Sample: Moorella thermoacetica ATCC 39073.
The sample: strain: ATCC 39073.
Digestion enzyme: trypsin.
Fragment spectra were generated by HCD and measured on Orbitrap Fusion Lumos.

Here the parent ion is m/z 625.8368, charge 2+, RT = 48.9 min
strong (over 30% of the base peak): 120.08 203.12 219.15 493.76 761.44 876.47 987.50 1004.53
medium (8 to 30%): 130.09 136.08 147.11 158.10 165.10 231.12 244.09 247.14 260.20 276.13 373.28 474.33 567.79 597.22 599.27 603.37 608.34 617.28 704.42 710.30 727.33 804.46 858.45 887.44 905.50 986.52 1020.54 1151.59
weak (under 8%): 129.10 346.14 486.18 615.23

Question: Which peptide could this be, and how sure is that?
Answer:
* VFQDGTETLIK - 0.99

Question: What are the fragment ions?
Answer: 120.08 = immonium F; 129.10 = y1-H2O; 130.09 = y1-NH3; 147.11 = y1; 219.15 = a2; 244.09 = int QD; 247.14 = b2; 260.20 = y2; 276.13 = int FQ; 373.28 = y3; 474.33 = y4; 493.76 = y9-H2O++; 567.79 = y10-NH3++; 603.37 = y5; 704.42 = y6; 761.44 = y7; 858.45 = y8-H2O; 876.47 = y8; 986.52 = y9-H2O; 987.50 = y9-NH3; 1004.53 = y9; 1151.59 = y10
Another precursor seems to contribute: MVDTPVYLNAK [z=2] - 231.12 = b2; 346.14 = b3; 608.34 = y5; 804.46 = y7; 1020.54 = y9